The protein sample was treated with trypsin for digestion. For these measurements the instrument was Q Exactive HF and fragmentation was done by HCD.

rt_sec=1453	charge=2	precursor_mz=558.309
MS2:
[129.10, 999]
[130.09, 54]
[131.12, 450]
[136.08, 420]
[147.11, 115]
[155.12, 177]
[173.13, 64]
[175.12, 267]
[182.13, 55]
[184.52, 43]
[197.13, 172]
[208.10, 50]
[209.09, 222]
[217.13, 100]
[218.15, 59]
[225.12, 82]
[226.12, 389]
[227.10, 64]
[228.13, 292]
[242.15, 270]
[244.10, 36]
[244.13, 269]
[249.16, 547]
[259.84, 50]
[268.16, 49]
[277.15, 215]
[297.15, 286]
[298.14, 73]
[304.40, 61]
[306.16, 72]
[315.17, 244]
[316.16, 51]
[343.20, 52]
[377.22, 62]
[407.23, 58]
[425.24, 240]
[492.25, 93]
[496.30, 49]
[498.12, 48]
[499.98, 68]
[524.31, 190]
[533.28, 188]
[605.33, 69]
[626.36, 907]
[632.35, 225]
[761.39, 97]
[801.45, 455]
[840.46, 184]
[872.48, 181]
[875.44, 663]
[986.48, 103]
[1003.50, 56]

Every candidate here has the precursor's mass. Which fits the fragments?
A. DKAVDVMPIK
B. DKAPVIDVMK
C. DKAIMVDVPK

B - DKAPVIDVMK. Number of matched b and y ions: 5 for A, 8 for B and 5 for C.

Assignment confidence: high, 99%
Annotation:
- y1-18, 129.10
- y7, 801.45
- b2-18, 226.12
- b3-18, 297.15
- b2, 244.13
- b3, 315.17
- int(PVID), 425.24
- int(PVIDV), 524.31
- y8, 872.48
- y1, 147.11
- y4, 492.25
- b3-17, 298.14
- y5, 605.33
- b2-17, 227.10
- y3, 377.22
- y1-17, 130.09
- int(APV), 268.16